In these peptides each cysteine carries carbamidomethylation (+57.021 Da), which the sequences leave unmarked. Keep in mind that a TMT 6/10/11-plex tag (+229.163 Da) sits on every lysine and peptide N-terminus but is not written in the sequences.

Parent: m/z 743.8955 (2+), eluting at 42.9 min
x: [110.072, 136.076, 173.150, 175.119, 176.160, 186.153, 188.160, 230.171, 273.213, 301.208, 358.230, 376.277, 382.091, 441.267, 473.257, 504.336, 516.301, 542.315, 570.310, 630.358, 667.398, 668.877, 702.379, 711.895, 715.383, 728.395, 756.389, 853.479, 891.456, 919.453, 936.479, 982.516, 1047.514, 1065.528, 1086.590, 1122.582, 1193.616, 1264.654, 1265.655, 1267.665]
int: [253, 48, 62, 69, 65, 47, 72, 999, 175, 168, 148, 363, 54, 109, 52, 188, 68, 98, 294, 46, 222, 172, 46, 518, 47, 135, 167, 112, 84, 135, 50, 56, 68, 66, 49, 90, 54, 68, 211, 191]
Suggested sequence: AGM(ox)EWYQK, 0.99
Matched intensity: 65% | Bonds covered: 7 of 7 | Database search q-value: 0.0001 | Species: Mus musculus | Precursor neutral mass: 1485.776 Da
Annotated peaks: 136.076 is immonium Y | 230.171 is cleaved tag | 273.213 is a1 | 301.208 is b1 | 358.230 is b2 | 376.277 is y1 | 441.267 is b3-64 | 504.336 is y2 | 570.310 is b4-64 | 667.398 is y3 | 711.895 is prec-64(2+) | 756.389 is b5-64 | 853.479 is y4 | 919.453 is b6-64 | 982.516 is y5 | 1047.514 is b7-64 | 1122.582 is y7-64

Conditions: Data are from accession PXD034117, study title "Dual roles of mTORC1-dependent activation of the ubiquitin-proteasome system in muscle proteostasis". Species: Mus musculus. Conditions of this sample: material: skeletal muscle. The proteins had been digested by trypsin. Analysis was carried out on Q Exactive HF.